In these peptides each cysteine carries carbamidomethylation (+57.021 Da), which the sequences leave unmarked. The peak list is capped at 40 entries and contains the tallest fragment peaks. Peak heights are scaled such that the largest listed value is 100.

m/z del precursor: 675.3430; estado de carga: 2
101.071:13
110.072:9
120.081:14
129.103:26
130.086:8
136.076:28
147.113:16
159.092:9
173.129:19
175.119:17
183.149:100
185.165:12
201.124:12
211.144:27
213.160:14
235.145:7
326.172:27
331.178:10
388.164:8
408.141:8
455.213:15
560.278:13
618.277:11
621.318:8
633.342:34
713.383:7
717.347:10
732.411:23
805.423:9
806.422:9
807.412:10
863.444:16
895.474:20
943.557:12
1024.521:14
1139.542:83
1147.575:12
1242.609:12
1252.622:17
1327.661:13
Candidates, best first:
1. PIDEYVMQQVK 0.99
Modified residues: none
Theoretical neutral mass: 1348.6697 Da
Error: +1.3 ppm
Cleavages seen: 7 of 10
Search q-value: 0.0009
From protein: Heat shock protein 83 (HSP83, P12861)
Residues: 499-509
Peptide ends: one end was not made by the enzyme
Fragment assignments: Imm-Q at 101.071, y_1-H2O at 129.103, y_1-NH3 at 130.086, Imm-Y at 136.076, y_1 at 147.113, a_2 at 183.149, b_2 at 211.144, b_3 at 326.172, internal-MQQ at 388.164, internal-DEY at 408.141, b_4 at 455.213, b_5 at 618.277, y_5 at 633.342, b_6 at 717.347, y_6 at 732.411, y_7 at 895.474, y_8 at 1024.521, y_9 at 1139.542, y_10 at 1252.622

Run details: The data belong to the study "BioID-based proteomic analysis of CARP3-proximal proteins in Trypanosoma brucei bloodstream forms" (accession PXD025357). Sample origin: Trypanosoma brucei. Recorded for this sample: material: cells; time: bloodstream form. Digestion was done with trypsin. Note that the instrument was Q Exactive. Charge deconvolution was applied to those fragments whose charge was readable.